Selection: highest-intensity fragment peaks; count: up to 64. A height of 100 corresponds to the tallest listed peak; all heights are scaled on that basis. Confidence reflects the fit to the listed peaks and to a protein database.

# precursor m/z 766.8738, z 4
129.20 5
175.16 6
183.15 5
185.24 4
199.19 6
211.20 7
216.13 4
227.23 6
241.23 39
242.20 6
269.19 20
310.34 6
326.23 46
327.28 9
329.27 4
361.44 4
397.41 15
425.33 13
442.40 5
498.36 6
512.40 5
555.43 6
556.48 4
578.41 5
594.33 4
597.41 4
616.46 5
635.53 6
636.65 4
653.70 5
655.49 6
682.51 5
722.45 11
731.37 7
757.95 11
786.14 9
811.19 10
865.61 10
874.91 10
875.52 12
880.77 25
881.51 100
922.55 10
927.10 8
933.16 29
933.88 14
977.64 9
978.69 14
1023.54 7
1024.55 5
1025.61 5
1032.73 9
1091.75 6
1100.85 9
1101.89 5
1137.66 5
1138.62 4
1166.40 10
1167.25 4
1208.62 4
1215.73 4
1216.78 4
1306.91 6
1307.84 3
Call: [Delta:H(2)C(2)]-ELGVPIVMHDYLTGGFTANTSLSHYC[Carbamidomethyl]R
Conf.: 0.90
Mods: an acetaldehyde adduct on the N-terminus and carbamidomethylation on C26 | Precursor error: +2.6 ppm | Bond coverage: 15 of 26 | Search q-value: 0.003 | Source protein: Ribulose bisphosphate carboxylase large chain (rbcL, O03042) | Residues: 259-285 | Taxon: Arabidopsis thaliana | Precursor neutral mass: 3063.466 Da
Peak assignments: 175.16 -> y1, 241.23 -> a2, 269.19 -> b2, 326.23 -> b3, 397.41 -> a4, 425.33 -> b4, 498.36 -> y3, 512.40 -> y8++, 635.53 -> b6, 655.49 -> y11++, 722.45 -> y5, 786.14 -> y14++, 811.19 -> y21+++, 865.61 -> b8, 922.55 -> y7, 933.16 -> y25+++, 1023.54 -> y8, 1024.55 -> y8 isotope, 1100.85 -> y19++, 1137.66 -> y9, 1138.62 -> y9 isotope, 1166.40 -> y20++, 1208.62 -> y10

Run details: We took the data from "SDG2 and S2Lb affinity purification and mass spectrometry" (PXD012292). This sample is of Arabidopsis thaliana origin. Experimental condition: material: seedlings; time: 10 days old. Protease used: trypsin. Measured on Orbitrap Fusion. The fragment scans are low resolution (about ±0.5 m/z).